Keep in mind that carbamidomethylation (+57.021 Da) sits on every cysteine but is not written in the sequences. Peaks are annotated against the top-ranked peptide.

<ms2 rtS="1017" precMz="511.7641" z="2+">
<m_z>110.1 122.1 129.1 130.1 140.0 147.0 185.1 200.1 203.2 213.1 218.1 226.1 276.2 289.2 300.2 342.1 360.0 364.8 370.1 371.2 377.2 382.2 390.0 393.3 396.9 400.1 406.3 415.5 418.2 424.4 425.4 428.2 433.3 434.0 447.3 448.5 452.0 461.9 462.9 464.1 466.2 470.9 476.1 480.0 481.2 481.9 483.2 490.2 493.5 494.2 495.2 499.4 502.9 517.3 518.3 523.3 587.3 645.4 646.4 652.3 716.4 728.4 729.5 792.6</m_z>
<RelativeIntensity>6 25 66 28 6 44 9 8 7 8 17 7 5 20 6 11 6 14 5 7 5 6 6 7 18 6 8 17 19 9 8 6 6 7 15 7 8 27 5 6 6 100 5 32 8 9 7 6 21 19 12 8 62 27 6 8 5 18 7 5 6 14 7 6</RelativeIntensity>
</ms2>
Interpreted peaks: 147.0 = y1; 218.1 = y2; 289.2 = y3; 418.2 = y4; 517.3 = y5; 645.4 = y6; 792.6 = y7; 396.9 = y7++; 447.3 = y8++; 129.1 = y1-H2O; 200.1 = y2-H2O; 400.1 = y4-H2O; 499.4 = y5-H2O; 213.1 = b2-H2O; 587.3 = b5-H2O; 716.4 = b6-H2O; 203.2 = a2; 502.9 = precursor-H2O++; 518.3 = y5 isotope; 646.4 = y6 isotope
Proposed sequence: ETM(ox)KVEAAK [near certain]
Bonds covered: 8 of 8 | Organism: Trypanosoma brucei | Residues whose order the peaks leave open: none

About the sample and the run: Taxonomy: Trypanosoma brucei. The sample: strain: procyclic form 29-13; material: mitochondrial extract; extract: streptavidin pulldown of biotinylated proteins; genotype: RESC6-TurboID, RESC14 RNAi. The sample was digested using trypsin. Data were collected with HCD fragmentation on Orbitrap Fusion Lumos. Fragment masses are of low resolution, good to about 0.5 m/z.